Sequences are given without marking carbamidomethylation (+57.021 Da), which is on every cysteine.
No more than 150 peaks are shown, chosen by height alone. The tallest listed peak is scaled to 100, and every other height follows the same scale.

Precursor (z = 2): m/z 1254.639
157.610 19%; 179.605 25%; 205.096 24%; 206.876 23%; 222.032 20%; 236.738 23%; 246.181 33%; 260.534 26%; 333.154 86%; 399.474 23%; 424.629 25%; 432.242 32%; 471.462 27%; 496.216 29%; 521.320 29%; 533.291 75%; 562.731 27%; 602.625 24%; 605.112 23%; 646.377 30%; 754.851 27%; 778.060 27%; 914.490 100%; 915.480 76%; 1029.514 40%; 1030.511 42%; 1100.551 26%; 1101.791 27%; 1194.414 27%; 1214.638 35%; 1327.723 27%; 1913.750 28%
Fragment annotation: y2 246.18 | y4 432.24 | y5 533.29 | y6 646.38 | y9 915.48 | y10 1030.51 | y12 1214.64 | y13 1327.72 | b2 205.10 | b3 333.15 | b4 496.22
Proposed sequence: GFQYVLDGSTLLLADGPN[Deamidated]ITADVK
Conf.: 0.55
Not ruled out: none
Neutral mass: 2507.263 Da

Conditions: Organism of origin: Flavobacterium johnsoniae UW101. Sample details: strain: UW101; material: soluble fraction; extract: SDS-PAGE gel bands, trypsin digest. Protein cleavage by trypsin. Acquisition was done on Orbitrap Fusion Lumos.